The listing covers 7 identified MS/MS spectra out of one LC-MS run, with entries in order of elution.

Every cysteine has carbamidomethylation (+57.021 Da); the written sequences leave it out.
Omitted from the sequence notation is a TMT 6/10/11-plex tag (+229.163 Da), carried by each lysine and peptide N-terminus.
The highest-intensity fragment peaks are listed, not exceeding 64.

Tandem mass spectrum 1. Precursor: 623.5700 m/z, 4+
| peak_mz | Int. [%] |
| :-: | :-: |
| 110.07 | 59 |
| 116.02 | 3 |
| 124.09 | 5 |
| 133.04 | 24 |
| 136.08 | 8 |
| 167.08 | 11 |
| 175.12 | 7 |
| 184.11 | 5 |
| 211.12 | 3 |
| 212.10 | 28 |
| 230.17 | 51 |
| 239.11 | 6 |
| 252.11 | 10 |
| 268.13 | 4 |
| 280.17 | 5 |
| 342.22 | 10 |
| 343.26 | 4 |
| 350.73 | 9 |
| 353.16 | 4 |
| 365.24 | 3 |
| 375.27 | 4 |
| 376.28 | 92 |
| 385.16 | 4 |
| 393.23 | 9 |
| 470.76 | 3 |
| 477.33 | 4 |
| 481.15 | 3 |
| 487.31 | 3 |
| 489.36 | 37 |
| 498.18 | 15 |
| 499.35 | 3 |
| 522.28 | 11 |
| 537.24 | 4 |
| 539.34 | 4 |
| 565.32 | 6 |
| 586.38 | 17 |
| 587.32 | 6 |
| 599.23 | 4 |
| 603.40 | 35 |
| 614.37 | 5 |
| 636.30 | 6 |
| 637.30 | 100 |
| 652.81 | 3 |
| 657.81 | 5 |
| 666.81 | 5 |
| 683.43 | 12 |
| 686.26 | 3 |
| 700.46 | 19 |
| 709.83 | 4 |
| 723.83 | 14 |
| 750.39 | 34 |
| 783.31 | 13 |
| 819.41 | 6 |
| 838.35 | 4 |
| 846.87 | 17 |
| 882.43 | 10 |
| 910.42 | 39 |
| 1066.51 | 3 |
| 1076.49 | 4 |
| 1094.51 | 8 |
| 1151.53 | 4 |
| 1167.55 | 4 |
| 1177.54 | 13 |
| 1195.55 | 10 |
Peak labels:
376.28,y1
489.36,y2
603.40,y3
700.46,y4
350.73,y4²⁺
393.23,b1
522.28,b2
637.30,b3
750.39,b4
910.42,b5
1094.51,b7
1195.55,b8
666.81,b9²⁺
723.83,b10²⁺
846.87,b12²⁺
586.38,y3-NH3
683.43,y4-NH3
342.22,y4-NH3²⁺
1076.49,b7-H2O
1177.54,b8-H2O
657.81,b9-H2O²⁺
838.35,b12-NH3²⁺
365.24,a1
882.43,a5
1066.51,a7
1167.55,a8
184.11,int PN-CO
211.12,int TH-CO
212.10,int PN
239.11,int TH
252.11,int HN
353.16,int THN
498.18,int HNMD
537.24,int PSTHN
110.07,imm(H)
133.04,imm(C(cam))
136.08,imm(Y)
230.17,cleaved tag
Candidates, best first:
  YEDICPSTHNMDVPNIK, 99%
Modified residues: only the fixed ones
Share of listed intensity explained: 85%
Residues whose order the peaks leave open: P6-S7, M11-D12

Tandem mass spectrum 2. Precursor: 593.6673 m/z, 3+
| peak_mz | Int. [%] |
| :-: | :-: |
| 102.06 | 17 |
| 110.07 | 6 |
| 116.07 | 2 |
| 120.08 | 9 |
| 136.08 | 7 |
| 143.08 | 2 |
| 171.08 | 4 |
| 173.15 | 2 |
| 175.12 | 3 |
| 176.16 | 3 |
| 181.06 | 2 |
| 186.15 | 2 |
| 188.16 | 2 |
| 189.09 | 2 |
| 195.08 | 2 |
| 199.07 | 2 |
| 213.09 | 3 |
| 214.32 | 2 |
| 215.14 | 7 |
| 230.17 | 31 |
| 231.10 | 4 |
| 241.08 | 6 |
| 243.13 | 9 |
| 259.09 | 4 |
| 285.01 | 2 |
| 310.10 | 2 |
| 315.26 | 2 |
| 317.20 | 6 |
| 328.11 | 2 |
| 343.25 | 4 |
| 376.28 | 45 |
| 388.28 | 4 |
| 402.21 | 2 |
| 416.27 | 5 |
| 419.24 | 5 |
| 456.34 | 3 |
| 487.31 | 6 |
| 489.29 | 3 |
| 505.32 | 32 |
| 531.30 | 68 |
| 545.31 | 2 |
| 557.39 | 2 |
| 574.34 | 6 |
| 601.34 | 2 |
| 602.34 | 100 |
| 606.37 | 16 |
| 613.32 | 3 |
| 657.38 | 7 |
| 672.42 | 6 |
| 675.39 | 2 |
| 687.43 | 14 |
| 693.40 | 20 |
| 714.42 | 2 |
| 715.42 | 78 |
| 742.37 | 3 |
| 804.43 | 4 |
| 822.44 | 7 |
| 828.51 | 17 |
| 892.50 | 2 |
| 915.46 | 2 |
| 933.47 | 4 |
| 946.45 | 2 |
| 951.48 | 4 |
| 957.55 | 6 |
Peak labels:
376.28,y1
505.32,y2
606.37,y3
693.40,y4
822.44,y5
951.48,y6
317.20,b1
416.27,b2
531.30,b3
602.34,b4
715.42,b5
828.51,b6
957.55,b7
487.31,y2-H2O
675.39,y4-H2O
804.43,y5-H2O
933.47,y6-H2O
388.28,a2
574.34,a4
687.43,a5
171.08,int ST-H2O
189.09,int ST
213.09,int TE-H2O
215.14,int LE-CO
231.10,int TE
241.08,int EE-H2O
243.13,int LE
259.09,int EE
102.06,imm(E)
230.17,cleaved tag
Candidates, best first:
  SVDAILEESTEK, 99%
Modified residues: only the fixed ones
Share of listed intensity explained: 84%
Protein match: Ubiquitin carboxyl-terminal hydrolase 47 (Usp47, Q8BY87)
Residues whose order the peaks leave open: none
Probably co-isolated: ILTDYGFEGHPFR, 3+, precursor 594.31. Ions: y1 175.12, y3 419.24, b2 456.34, b3 557.39, y5 613.32, b4 672.42, y6 742.37, b6 892.50, y8 946.45

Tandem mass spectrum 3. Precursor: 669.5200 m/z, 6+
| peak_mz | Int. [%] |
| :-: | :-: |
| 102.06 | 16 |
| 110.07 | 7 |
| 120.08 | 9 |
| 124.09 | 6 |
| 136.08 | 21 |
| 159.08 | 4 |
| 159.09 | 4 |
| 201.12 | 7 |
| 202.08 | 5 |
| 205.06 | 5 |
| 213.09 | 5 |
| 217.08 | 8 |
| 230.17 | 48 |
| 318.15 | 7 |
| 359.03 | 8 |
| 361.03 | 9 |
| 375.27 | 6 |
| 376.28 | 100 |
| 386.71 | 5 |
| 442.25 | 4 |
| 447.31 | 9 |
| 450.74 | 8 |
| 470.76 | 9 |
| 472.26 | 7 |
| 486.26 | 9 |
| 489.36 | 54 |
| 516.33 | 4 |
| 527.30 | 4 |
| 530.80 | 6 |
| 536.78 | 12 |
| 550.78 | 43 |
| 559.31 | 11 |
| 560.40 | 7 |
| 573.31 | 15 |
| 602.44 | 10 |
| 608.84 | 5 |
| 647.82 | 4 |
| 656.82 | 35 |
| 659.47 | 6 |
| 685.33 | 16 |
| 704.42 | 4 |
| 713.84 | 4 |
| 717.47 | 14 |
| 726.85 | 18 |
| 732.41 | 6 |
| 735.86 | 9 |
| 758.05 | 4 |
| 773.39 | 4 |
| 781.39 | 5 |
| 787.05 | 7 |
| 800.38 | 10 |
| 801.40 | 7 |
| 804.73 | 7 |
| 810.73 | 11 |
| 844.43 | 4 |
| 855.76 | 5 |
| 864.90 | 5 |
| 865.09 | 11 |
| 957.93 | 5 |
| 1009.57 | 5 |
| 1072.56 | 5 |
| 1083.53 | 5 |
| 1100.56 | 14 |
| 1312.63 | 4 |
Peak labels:
376.28,y1
489.36,y2
602.44,y3
717.47,y4
386.71,b4²⁺
450.74,b5²⁺
486.26,b6²⁺
1100.56,b7
550.78,b7²⁺
1312.63,b9
656.82,b9²⁺
685.33,b10²⁺
735.86,b11²⁺
800.38,b12²⁺
864.90,b13²⁺
957.93,b15²⁺
758.05,b16³⁺
787.05,b17³⁺
810.73,b18³⁺
865.09,b19³⁺
1083.53,b7-NH3
647.82,b9-H2O²⁺
726.85,b11-H2O²⁺
1072.56,a7
159.08,int GT
202.08,int NS
205.06,int M[Oxidation]G
213.09,int PD
318.15,int LM[Oxidation]G
516.33,int KSA
102.06,imm(E)
136.08,imm(Y)
230.17,cleaved tag
Candidates, best first:
  QREEQAEPDGTEEADKSAYLM[Oxidation]GLNSADLLK, 85%
Modified residues: oxidation on M21
Share of listed intensity explained: 71%
Protein match: Myosin-7 (Myh7, Q91Z83)
Residues whose order the peaks leave open: Q1-E4, P8-D9, A14-D15, L20-A26

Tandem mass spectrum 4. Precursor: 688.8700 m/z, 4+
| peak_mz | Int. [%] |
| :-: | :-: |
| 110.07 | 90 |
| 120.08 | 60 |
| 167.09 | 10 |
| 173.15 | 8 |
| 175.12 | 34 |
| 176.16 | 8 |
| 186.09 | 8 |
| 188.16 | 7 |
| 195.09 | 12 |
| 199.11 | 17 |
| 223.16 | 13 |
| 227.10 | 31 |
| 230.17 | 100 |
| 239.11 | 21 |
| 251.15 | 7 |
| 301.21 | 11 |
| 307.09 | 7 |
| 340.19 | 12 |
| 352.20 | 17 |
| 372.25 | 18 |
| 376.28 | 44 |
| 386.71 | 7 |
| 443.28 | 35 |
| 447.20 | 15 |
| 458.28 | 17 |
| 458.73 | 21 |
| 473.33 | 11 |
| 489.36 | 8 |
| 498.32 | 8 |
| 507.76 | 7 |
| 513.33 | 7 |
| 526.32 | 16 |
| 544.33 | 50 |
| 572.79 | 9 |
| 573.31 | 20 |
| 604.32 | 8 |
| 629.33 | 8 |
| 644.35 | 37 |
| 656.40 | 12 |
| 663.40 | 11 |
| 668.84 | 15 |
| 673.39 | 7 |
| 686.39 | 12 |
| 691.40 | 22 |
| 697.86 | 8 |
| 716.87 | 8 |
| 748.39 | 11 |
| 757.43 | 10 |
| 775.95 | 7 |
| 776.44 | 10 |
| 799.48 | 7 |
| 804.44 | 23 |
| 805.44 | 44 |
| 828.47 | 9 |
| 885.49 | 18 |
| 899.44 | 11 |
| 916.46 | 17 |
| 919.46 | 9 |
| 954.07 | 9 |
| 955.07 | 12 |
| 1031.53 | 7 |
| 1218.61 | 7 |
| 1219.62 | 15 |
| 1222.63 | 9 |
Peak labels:
175.12,y1
386.71,y6²⁺
916.46,y8
458.73,y8²⁺
572.79,y10²⁺
629.33,y11²⁺
697.86,y12²⁺
748.39,y13²⁺
301.21,b1
372.25,b2
443.28,b3
544.33,b4
691.40,b5
805.44,b6
1031.53,b8
899.44,y8-NH3
526.32,b4-H2O
673.39,b5-H2O
663.40,a5
199.11,int PE-CO
223.16,int HI-CO
227.10,int PE
239.11,int TH
251.15,int HI
340.19,int PEL
352.20,int ITH
110.07,imm(H)
120.08,imm(F)
230.17,cleaved tag
Candidates, best first:
  AAATFNPELITHILDGSPENTRR, 99%
Modified residues: only the fixed ones
Share of listed intensity explained: 62%
Residues whose order the peaks leave open: P7-E8, L14-D15, G16-S17, P18-R22

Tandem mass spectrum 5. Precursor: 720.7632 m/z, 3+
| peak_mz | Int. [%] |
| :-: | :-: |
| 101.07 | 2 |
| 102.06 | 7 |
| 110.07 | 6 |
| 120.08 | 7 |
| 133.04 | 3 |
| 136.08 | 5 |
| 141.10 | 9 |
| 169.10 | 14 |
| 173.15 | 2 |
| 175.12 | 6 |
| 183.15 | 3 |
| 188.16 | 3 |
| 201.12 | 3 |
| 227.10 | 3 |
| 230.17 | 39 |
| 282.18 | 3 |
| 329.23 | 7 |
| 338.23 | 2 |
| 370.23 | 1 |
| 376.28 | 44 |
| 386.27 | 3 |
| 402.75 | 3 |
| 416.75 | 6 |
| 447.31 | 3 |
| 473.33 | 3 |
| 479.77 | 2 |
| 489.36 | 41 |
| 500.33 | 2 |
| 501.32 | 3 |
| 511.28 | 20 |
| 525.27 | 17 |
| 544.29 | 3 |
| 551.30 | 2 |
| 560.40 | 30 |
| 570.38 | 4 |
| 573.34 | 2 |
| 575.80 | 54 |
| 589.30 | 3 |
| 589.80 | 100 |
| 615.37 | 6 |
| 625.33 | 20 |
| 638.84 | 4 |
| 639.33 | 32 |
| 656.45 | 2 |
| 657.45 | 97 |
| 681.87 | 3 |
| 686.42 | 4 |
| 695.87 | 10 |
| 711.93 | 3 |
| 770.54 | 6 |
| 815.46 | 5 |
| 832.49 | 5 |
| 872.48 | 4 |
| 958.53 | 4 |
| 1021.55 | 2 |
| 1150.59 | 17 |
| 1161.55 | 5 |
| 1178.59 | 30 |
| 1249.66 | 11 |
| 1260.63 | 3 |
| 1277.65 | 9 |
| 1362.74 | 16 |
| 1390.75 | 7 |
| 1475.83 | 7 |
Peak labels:
376.28,y1
489.36,y2
560.40,y3
657.45,y4
329.23,y4²⁺
770.54,y5
386.27,b1
832.49,b5
416.75,b5²⁺
525.27,b7²⁺
1178.59,b8
589.80,b8²⁺
1277.65,b9
639.33,b9²⁺
1390.75,b10
695.87,b10²⁺
573.34,b3-NH3
686.42,b4-NH3
815.46,b5-NH3
872.48,b6-NH3
1161.55,b8-NH3
1260.63,b9-NH3
1150.59,a8
1249.66,a9
1362.74,a10
141.10,int PA-CO
169.10,int PA
282.18,int IPA
102.06,imm(E)
120.08,imm(F)
133.04,imm(C(cam))
230.17,cleaved tag
Candidates, best first:
  RFGLEGCEVLIPALK, 99%
Modified residues: only the fixed ones
Share of listed intensity explained: 76%
Protein match: 2-oxoglutarate dehydrogenase complex component E1 (Ogdh, Q60597)
Residues whose order the peaks leave open: F2-E5, G6-C7

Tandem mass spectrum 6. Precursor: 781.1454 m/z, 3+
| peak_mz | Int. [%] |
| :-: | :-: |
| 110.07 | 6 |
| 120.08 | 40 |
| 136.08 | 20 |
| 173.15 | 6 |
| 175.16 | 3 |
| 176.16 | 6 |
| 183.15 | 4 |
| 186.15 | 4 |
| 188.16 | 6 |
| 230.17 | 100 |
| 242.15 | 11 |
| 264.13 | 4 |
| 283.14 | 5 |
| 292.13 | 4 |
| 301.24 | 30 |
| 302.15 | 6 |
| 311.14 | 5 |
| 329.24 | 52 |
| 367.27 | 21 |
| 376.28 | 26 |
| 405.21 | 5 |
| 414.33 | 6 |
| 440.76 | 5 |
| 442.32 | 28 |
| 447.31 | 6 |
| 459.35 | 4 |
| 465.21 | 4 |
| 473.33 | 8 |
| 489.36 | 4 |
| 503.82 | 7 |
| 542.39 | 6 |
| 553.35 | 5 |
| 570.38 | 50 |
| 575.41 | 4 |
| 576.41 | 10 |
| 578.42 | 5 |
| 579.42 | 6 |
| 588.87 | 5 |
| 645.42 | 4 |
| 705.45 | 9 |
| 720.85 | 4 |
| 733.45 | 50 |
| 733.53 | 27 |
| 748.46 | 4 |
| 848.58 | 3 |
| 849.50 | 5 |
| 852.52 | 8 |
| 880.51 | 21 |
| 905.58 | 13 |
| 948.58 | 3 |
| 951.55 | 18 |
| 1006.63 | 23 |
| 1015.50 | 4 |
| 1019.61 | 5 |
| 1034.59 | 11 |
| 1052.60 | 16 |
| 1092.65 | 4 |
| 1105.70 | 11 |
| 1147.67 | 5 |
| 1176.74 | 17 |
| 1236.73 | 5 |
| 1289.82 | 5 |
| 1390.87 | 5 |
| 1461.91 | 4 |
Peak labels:
376.28,y1
733.53,y2
367.27,y2²⁺
905.58,y4
1006.63,y5
503.82,y5²⁺
1105.70,y6
553.35,y6²⁺
1176.74,y7
588.87,y7²⁺
1289.82,y8
645.42,y8²⁺
1390.87,y9
1461.91,y10
329.24,b1
442.32,b2
570.38,b3
733.45,b4
880.51,b5
951.55,b6
1052.60,b7
1236.73,b9
1034.59,b7-H2O
1147.67,b8-H2O
301.24,a1
414.33,a2
542.39,a3
705.45,a4
852.52,a5
242.15,int IQ
264.13,int QY-CO
283.14,int YF-CO
292.13,int QY
311.14,int YF
405.21,int IQY
120.08,imm(F)
136.08,imm(Y)
230.17,cleaved tag
Candidates, best first:
  VIQYFATIAVTGDKK, 99%
Modified residues: only the fixed ones
Share of listed intensity explained: 84%
Residues whose order the peaks leave open: G12-D13

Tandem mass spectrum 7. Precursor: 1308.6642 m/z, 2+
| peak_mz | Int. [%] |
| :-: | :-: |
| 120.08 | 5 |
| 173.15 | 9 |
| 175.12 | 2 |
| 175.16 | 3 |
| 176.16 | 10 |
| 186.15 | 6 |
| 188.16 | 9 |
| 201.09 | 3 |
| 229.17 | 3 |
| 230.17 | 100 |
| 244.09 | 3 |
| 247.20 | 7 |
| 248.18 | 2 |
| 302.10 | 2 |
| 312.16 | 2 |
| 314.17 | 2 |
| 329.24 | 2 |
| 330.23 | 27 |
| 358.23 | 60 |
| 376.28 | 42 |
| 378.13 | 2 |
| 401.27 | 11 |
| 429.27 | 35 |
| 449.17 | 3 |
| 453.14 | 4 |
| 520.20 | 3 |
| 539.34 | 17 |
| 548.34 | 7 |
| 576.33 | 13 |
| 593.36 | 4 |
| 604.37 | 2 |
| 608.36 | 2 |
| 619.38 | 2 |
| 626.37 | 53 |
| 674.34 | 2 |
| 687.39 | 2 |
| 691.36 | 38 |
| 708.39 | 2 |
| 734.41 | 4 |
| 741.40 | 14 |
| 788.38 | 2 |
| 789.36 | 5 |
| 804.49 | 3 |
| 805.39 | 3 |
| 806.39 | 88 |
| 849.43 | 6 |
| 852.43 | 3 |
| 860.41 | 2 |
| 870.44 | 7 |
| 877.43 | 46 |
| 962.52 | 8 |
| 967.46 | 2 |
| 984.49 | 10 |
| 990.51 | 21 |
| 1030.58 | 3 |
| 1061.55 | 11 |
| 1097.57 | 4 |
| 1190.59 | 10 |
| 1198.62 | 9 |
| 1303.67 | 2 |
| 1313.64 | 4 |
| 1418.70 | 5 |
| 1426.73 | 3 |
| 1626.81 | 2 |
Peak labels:
376.28,y1
539.34,y2
626.37,y3
741.40,y4
870.44,y5
984.49,y6
1097.57,y7
1198.62,y8
1313.64,y9
1426.73,y10
1626.81,y12
358.23,b1
429.27,b2
576.33,b3
691.36,b4
806.39,b5
877.43,b6
990.51,b7
1061.55,b8
1190.59,b9
1303.67,b10
1418.70,b11
608.36,y3-H2O
852.43,y5-H2O
967.46,y6-NH3
805.39,y12-NH3²⁺
674.34,b4-NH3
788.38,b5-H2O
789.36,b5-NH3
860.41,b6-NH3
330.23,a1
401.27,a2
548.34,a3
849.43,a6
962.52,a7
201.09,int AE
244.09,int NE
302.10,int DDA
314.17,int IAE
378.13,int FDD
449.17,int AFDD
120.08,imm(F)
230.17,cleaved tag
Candidates, best first:
  QAFDDAIAELDTLNEDSYK, 99%
Modified residues: only the fixed ones
Share of listed intensity explained: 89%
Protein match: 14-3-3 protein eta (Ywhah, P68510)
Residues whose order the peaks leave open: none

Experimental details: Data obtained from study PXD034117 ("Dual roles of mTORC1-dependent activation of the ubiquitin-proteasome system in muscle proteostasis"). The sample analysed here came from Mus musculus. Gastrocnemius or tibialis anterior lysed in SDC, trypsin digested, TMT 10-plex labeled, high-pH fractionated into 12 fractions; nanoLC (EASY-nLC 1000, C18, 90 min gradient) on Q Exactive HF, HCD. The sample: material: skeletal muscle. The protein sample was treated with trypsin for digestion. Measurements were performed with Q Exactive HF as the instrument.